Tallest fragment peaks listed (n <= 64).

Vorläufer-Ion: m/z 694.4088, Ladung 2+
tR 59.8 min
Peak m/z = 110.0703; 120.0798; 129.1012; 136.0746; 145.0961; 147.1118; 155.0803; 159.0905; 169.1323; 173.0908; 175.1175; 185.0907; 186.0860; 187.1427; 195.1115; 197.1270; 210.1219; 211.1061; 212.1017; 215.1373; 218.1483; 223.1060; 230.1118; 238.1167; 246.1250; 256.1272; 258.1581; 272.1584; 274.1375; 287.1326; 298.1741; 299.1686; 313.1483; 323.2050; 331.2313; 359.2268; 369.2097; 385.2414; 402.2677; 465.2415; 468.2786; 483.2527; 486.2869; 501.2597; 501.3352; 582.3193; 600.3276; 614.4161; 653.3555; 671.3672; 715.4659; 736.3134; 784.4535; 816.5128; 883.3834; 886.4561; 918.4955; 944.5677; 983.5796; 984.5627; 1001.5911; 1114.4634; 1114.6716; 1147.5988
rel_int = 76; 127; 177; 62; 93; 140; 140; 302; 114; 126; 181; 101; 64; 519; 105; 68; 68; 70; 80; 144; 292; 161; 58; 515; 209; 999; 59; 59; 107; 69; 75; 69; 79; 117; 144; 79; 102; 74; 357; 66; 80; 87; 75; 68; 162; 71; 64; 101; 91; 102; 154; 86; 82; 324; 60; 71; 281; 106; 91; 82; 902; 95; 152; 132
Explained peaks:
147.1118	y1
218.1483	y2
331.2313	y3
402.2677	y4
501.3352	y5
614.4161	y6
715.4659	y7
816.5128	y8
944.5677	y9
1001.5911	y10
1114.6716	y11
173.0908	b2
274.1375	b3
129.1012	y1-18
385.2414	y4-17
983.5796	y10-18
984.5627	y10-17
155.0803	b2-18
256.1272	b3-18
369.2097	b4-18
145.0961	a2
186.0860	GQ internal
187.1427	TI-28 internal
197.1270	TI-18 internal
212.1017	QT-18 internal
215.1373	TI internal
230.1118	QT internal
272.1584	TIG internal
287.1326	GQT internal
299.1686	IGQ internal
Possible sequences:
1) ATTIGQTTLVAIAK (confidence 99%)
Mods: none
Chemical formula: C61H110N16O20
Calculated mass: 1386.8082 Da
Mass error: -3.7 ppm
Share of listed intensity explained: 60%
From protein: Nuclear pore membrane glycoprotein 210-like (NUP210L, Q5VU65)
Taxon: Homo sapiens

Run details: Species of origin: Homo sapiens. The sample: clinical group: histologically normal; time: adult; material: ovary; extract: SDS-PAGE gel protein fractionation; method: gel fractionation, LTQ Orbitrap Elite; fraction: 05. The peptides come from proteins digested with trypsin. The data were collected using HCD fragmentation.